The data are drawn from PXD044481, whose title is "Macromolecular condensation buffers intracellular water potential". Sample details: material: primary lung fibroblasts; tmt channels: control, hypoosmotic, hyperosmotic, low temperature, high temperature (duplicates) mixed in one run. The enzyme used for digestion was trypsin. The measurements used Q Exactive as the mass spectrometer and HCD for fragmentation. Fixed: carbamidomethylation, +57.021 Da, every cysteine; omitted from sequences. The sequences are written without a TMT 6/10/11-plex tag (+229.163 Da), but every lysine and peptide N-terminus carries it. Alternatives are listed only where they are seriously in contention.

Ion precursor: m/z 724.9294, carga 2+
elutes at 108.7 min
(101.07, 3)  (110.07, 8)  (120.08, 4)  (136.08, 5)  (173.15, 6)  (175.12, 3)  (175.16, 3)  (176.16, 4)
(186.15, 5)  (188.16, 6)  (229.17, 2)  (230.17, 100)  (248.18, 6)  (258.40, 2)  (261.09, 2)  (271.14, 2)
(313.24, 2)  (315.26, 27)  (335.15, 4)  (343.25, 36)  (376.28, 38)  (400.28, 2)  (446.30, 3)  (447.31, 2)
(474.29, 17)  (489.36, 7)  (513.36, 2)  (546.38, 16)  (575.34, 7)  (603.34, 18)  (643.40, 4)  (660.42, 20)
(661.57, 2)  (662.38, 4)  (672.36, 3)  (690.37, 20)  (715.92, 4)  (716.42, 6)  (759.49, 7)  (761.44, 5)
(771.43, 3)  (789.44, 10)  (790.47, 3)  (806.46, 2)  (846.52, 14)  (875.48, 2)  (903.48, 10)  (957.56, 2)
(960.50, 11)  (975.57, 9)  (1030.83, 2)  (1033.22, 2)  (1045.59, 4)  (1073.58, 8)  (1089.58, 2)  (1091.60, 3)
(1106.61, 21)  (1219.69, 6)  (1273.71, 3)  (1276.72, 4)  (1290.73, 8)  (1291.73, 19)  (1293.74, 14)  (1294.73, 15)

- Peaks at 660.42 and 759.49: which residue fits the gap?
  The spacing comes out at 99.07. That corresponds to valine (V), residue mass 99.07.

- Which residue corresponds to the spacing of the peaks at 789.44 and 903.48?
  Subtraction gives 114.04, which matches the residue mass of asparagine (N) (114.04).

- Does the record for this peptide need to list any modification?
  None.

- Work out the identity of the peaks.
  230.17 is cleaved tag, 261.09 is ME internal, 271.14 is VNG internal, 315.26 is a1, 343.25 is b1, 376.28 is y1, 446.30 is a2, 474.29 is b2, 489.36 is y2, 546.38 is y3, 575.34 is a3, 603.34 is b3, 643.40 is y4-NH3, 660.42 is y4, 662.38 is a4, 672.36 is b4-H2O, 690.37 is b4, 715.92 is parent-H2O²⁺, 716.42 is parent-NH3²⁺, 759.49 is y5, 761.44 is a5, 771.43 is b5-H2O, 789.44 is b5, 846.52 is y6, 875.48 is a6, 903.48 is b6, 957.56 is y7-H2O, 960.50 is b7, 975.57 is y7, 1045.59 is a8, 1073.58 is b8, 1089.58 is y8-NH3, 1106.61 is y8

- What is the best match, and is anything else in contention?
  IMESVNGLK (near certain, 99%)

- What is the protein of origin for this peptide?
  Superkiller complex protein 2 (Skic2, Q6NZR5), residues 826 to 834 (not unique: other genes encoding it, 1).